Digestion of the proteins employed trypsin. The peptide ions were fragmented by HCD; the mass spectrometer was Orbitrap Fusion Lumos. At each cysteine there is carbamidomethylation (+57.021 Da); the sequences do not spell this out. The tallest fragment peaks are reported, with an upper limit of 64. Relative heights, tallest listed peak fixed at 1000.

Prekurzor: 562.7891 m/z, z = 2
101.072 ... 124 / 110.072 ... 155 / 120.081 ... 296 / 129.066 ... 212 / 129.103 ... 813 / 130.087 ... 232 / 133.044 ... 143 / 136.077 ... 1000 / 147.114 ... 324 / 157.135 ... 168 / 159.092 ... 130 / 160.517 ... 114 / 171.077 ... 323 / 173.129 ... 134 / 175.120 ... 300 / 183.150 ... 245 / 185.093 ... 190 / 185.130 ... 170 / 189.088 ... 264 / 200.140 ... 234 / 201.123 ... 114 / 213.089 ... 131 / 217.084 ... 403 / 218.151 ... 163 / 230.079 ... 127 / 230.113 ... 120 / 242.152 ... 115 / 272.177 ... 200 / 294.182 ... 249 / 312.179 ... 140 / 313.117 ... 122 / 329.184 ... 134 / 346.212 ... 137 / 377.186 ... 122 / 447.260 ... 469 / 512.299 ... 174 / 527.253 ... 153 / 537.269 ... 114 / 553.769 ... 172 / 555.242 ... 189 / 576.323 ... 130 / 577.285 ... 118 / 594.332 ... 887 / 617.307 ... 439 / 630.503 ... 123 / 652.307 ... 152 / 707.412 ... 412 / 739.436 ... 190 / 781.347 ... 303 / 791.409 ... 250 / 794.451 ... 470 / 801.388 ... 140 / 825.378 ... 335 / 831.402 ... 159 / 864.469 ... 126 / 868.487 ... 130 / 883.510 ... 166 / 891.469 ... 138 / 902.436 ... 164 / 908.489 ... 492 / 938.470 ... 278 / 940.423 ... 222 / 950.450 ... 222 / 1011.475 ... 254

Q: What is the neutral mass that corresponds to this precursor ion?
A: In daltons, 1123.564, from (m/z − 1.00728) × 2.

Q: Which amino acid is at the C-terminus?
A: Lysine [K].

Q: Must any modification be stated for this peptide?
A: The answer is no.

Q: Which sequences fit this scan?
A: TDNSLFTQAK (prob. 99%)

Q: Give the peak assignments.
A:
Q immonium	101.072
F immonium	120.081
y1-H2O	129.103
y1-NH3	130.087
y1	147.114
a2	189.088
y2-H2O	200.140
y2-NH3	201.123
b2	217.084
y2	218.151
b3-H2O	313.117
y3-NH3	329.184
y3	346.212
int FTQ	377.186
y4	447.260
y5-H2O	576.323
y5	594.332
y6	707.412
y7	794.451
y8-NH3	891.469
y8	908.489